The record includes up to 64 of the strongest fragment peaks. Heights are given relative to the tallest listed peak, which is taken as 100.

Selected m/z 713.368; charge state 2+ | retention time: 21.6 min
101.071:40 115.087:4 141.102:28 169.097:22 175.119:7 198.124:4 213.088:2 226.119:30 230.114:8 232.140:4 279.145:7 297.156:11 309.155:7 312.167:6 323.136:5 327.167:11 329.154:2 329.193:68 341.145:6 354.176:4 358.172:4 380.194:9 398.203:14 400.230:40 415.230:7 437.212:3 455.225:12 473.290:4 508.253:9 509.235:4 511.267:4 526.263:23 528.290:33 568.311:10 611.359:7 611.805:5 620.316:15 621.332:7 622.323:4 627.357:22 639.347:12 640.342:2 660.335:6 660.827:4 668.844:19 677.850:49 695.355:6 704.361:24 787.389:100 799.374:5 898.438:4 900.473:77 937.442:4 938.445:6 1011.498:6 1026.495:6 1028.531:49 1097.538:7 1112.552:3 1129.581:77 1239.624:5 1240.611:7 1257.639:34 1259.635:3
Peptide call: APQTQIC(cam)VQAPGR
Assignment confidence: confident
Modifications: carbamidomethylation on C7
Matched intensity: 92%
Bonds covered: 12 of 12
Source protein: Peptidase S1 domain-containing protein (NEZAVI_LOCUS11550, A0A9P0HJT6)
Residues: 213-225
Measured neutral mass: 1424.721 Da
Residues whose order the peaks leave open: none
Assigned peaks: 101.071 immonium Q; 141.102 a2; 169.097 b2; 175.119 y1; 198.124 internal PQ-CO; 226.119 internal PQ; 230.114 internal QT; 232.140 y2; 279.145 b3-H2O; 297.156 b3; 309.155 internal PQT-H2O; 312.167 y3-NH3; 327.167 internal PQT; 329.193 y3; 354.176 internal QAPG; 358.172 internal QTQ; 380.194 b4-H2O; 398.203 b4; 400.230 y4; 455.225 internal PQTQ; 508.253 b5-H2O; 509.235 b5-NH3; 511.267 y5-NH3; 526.263 b5; 528.290 y5; 568.311 internal PQTQI; 620.316 y11-H2O^2; 621.332 b6-H2O; 622.323 b6-NH3; 627.357 y6; 639.347 b6; 668.844 y12-H2O^2; 677.850 y12^2; 704.361 precursor-H2O^2; 787.389 y7; 799.374 b7; 898.438 b8; 900.473 y8; 1011.498 y9-NH3; 1026.495 b9; 1028.531 y9; 1097.538 b10; 1112.552 y10-NH3; 1129.581 y10; 1239.624 y11-H2O; 1240.611 y11-NH3; 1257.639 y11

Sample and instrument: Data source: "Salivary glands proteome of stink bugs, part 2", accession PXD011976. The sample originates from Nezara viridula. Recorded for this sample: material: salivary glands; sex and stage: mature female; extract: soluble protein extract, trypsin digest. Proteolytic enzyme: trypsin. Instrument for these spectra: Q Exactive Plus.